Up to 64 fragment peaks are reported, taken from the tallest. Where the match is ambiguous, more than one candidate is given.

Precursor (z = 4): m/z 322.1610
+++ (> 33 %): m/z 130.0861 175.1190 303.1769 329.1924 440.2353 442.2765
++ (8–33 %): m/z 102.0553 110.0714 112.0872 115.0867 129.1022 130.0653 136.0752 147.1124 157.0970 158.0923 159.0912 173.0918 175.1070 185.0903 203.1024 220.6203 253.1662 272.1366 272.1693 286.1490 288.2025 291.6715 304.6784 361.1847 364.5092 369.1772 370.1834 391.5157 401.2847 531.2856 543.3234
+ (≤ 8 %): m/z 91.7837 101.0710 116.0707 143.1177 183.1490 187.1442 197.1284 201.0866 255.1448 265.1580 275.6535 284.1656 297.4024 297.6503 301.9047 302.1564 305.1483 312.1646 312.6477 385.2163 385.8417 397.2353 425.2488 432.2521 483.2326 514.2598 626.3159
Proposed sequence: IRDM[Oxidation]QWHQR
Probability: 99%
Molecular formula: C54H84N20O15S | Theoretical neutral mass: 1284.6146 Da | Intensity explained: 29% | Cleavages seen: 6 of 8 | From protein: Beta-crystallin B2 (Crybb2, P62696) | Taxon: Mus musculus | Observed mass: 1284.615 Da | Order taken from the database: R2-D3, M4-Q5
Assigned peaks:
| m/z | ion |
|---|---|
| 101.0710 | immonium Q |
| 110.0714 | immonium H |
| 112.0872 | immonium R-NH3 |
| 158.0923 | y1-NH3+ |
| 159.0912 | immonium W |
| 175.1190 | y1+ |
| 220.6203 | y3++ |
| 253.1662 | b2-NH3+ |
| 286.1490 | y2-NH3+ |
| 303.1769 | y2+ |
| 305.1483 | y4-NH3++ |
| 369.1772 | y5-NH3++ |
| 385.2163 | b3+ |
| 391.5157 | y8+++ |
| 440.2353 | y3+ |
| 626.3159 | y4+ |

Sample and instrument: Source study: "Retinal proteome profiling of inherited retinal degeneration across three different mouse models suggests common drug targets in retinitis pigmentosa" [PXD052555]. In terms of species, the sample is from Mus musculus. Digestion enzyme: trypsin. Which instrument and fragmentation? Q Exactive and HCD.